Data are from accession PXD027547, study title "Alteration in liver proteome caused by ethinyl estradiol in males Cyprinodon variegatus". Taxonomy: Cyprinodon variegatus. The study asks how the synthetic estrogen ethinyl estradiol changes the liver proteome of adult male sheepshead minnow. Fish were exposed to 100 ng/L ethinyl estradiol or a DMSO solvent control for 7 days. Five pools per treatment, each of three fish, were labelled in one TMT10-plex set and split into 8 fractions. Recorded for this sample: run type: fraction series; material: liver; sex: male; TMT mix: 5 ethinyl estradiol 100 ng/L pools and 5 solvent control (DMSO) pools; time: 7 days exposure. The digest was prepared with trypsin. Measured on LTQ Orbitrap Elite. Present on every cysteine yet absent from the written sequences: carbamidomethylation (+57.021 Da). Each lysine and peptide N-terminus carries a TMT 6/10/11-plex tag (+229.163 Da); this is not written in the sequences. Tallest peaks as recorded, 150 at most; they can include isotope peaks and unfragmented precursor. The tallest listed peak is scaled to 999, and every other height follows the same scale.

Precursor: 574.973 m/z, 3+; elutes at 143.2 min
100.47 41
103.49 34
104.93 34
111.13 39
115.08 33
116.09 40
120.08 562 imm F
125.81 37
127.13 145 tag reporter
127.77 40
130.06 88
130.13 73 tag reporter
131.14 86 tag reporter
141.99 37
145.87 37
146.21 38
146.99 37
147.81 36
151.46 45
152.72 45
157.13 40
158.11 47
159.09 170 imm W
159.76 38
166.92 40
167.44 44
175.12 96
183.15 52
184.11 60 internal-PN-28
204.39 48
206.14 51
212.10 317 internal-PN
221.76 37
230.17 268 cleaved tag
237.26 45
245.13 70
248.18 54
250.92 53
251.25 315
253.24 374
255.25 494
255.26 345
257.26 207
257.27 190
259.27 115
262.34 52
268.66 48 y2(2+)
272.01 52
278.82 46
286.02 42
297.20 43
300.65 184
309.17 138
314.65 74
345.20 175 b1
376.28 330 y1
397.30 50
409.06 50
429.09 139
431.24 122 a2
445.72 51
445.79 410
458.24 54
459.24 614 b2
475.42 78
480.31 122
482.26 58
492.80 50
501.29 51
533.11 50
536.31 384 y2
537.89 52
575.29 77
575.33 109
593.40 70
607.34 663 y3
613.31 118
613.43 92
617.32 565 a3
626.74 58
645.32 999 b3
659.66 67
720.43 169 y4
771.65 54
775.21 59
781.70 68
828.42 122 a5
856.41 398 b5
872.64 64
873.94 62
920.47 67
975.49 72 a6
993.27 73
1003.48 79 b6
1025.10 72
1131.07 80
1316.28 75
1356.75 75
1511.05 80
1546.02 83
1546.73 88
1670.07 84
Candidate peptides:
- DNWPNFLACK	99%
Chemical formula: C73[13C]8H121N17[15N]2O20S
Calculated monoisotopic mass: 1721.8965 Da
Intensity explained: 48%
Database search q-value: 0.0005
Source protein: NADH dehydrogenase [ubiquinone] 1 beta subcomplex subunit 7 (A0A3Q2DYE1)
Residues: 72-81
Taxon: Cyprinodon variegatus
Order not fixed by the main ion series: P4-N5